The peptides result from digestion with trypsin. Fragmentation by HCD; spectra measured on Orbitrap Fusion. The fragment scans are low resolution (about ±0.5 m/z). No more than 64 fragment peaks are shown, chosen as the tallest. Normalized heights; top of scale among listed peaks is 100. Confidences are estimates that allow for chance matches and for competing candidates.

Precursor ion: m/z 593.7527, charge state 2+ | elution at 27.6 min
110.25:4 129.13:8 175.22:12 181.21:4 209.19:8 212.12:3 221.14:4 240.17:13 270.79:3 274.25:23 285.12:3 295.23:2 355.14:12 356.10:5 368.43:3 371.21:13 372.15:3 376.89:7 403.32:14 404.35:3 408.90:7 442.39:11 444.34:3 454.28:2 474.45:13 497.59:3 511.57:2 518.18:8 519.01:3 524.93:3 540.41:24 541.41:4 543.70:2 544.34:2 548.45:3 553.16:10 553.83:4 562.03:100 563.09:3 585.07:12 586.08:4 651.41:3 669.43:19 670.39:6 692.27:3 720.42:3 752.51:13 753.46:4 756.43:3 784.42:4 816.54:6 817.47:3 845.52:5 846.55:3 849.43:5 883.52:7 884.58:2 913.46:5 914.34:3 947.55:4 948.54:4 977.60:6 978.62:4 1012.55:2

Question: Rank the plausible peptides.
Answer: (pyro)-QQMM(ox)EHEVR (0.99)

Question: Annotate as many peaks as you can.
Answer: 110.25 [imm(H)], 175.22 [y_1], 212.12 [a_2], 240.17 [b_2], 274.25 [y_2], 371.21 [b_3], 372.15 [b_3 M+1], 403.32 [y_3], 404.35 [y_3 M+1], 474.45 [y_7^2], 518.18 [b_4], 519.01 [b_4 M+1], 540.41 [y_4], 541.41 [y_4 M+1], 585.07 [p-H2O^2], 651.41 [y_5-H2O], 669.43 [y_5], 670.39 [y_5 M+1], 784.42 [b_6], 816.54 [y_6], 817.47 [y_6 M+1], 913.46 [b_7], 914.34 [b_7 M+1], 947.55 [y_7], 1012.55 [b_8]

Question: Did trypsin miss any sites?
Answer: No.

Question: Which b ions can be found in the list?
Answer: b2, b3, b4, b6, b7 and b8.